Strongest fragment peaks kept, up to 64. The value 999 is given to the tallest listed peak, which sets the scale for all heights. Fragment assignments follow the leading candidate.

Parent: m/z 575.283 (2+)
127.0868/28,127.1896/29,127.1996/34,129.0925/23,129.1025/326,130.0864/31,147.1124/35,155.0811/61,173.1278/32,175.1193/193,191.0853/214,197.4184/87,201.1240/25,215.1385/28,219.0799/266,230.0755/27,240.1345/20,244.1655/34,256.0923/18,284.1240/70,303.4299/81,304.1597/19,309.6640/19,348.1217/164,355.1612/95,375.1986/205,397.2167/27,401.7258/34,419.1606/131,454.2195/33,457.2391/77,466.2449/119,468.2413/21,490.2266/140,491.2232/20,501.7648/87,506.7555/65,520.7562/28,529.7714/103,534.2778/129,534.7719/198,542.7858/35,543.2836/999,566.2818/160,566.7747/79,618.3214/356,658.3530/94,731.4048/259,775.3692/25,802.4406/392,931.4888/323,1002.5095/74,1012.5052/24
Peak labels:
175.1193 y1
304.1597 y2
375.1986 y3
490.2266 y4
618.3214 y5
309.6640 y5++
731.4048 y6
802.4406 y7
401.7258 y7++
931.4888 y8
466.2449 y8++
1002.5095 y9
501.7648 y9++
219.0799 b2
348.1217 b3
419.1606 b4
775.3692 b7
457.2391 y8-H2O++
155.0811 b2-CH4SO
284.1240 b3-CH4SO
355.1612 b4-CH4SO
191.0853 a2
543.2836 precursor-CH4SO++
566.2818 precursor-H2O++
566.7747 precursor-NH3++
Best match: M(ox)AEAIKDAER
Probability correct: 99%
Other candidates: n/a
Mods: oxidation on M1
Formula: C46H80N14O18S
Bonds covered: 9 of 9
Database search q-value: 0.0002

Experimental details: enzyme=trypsin. Fragmentation | HCD.